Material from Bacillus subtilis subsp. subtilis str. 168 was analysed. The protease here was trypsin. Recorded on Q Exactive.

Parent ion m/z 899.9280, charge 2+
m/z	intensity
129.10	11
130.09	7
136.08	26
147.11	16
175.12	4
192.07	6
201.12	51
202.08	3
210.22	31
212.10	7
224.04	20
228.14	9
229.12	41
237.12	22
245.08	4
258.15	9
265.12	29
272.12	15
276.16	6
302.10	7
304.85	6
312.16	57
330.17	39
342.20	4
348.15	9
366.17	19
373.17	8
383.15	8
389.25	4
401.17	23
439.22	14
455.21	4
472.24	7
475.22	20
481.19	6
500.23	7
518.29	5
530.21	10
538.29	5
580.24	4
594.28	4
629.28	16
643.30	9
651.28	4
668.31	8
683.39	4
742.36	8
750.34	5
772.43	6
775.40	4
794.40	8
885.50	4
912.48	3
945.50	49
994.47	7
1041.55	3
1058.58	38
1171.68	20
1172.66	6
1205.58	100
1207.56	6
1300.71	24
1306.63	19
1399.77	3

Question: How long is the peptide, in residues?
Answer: Length: 16 residues.

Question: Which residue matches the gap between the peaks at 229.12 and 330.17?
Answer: The step is 101.05; threonine (T) has residue mass 101.05 and matches it.

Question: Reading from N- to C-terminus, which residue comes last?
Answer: Lysine, i.e. K.

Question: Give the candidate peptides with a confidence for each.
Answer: DITYTPNAENAAVYEK (secure, 99%)

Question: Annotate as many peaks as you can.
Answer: 129.10 is y1-H2O, 130.09 is y1-NH3, 136.08 is imm. Y, 147.11 is y1, 201.12 is a2, 212.10 is int(PN), 229.12 is b2, 237.12 is int(TY-CO), 258.15 is y2-H2O, 265.12 is int(TY), 276.16 is y2, 312.16 is b3-H2O, 330.17 is b3, 348.15 is int(TYT-H2O), 366.17 is int(TYT), 439.22 is y3, 475.22 is b4-H2O, 538.29 is y4, 594.28 is b5, 794.40 is y7, 1205.58 is y11, 1306.63 is y12